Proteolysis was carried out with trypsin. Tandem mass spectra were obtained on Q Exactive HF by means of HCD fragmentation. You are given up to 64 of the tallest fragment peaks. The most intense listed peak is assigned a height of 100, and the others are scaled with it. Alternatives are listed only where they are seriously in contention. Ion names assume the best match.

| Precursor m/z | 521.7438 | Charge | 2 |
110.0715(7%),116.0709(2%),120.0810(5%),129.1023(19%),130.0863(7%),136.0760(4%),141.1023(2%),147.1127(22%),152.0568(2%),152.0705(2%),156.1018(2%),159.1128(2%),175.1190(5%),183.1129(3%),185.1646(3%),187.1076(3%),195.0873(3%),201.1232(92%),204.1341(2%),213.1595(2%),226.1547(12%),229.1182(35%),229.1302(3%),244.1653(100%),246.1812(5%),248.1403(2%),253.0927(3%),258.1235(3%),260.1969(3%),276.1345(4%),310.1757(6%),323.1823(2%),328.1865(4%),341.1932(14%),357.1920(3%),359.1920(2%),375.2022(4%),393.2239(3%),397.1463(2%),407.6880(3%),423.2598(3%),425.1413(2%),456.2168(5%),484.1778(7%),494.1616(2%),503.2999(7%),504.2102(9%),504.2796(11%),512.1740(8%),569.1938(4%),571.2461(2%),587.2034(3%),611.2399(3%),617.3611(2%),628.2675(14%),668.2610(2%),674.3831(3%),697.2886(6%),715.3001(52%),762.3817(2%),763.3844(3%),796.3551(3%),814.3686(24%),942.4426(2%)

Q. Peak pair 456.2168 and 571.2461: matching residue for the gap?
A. The gap equals 115.0293 and corresponds to aspartate (D), which has a residue mass of 115.0269.

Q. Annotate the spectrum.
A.
147.11	y1
204.13	y2
341.19	y3
456.22	y4
571.25	y5
628.27	y6
715.30	y7
814.37	y8
407.69	y8(2+)
229.12	b2
328.19	b3
129.10	y1-H2O
130.09	y1-NH3
187.11	y2-NH3
323.18	y3-H2O
611.24	y6-NH3
697.29	y7-H2O
796.36	y8-H2O
310.18	b3-H2O
201.12	a2
185.16	internal LV-CO
195.09	internal HG
213.16	internal LV
253.09	internal DH
425.14	internal GDDH
110.07	imm H

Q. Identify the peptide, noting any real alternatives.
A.
1. DLVSGDDHGK: 0.99

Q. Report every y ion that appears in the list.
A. y1, y2, y3, y4, y5, y6, y7 and y8.

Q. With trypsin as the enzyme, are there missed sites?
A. No, none.

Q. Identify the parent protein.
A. Jacalin-related lectin 23 (JAL23, O80948, Arabidopsis thaliana), residues 358 to 367 (other genes whose proteins hold it: 2).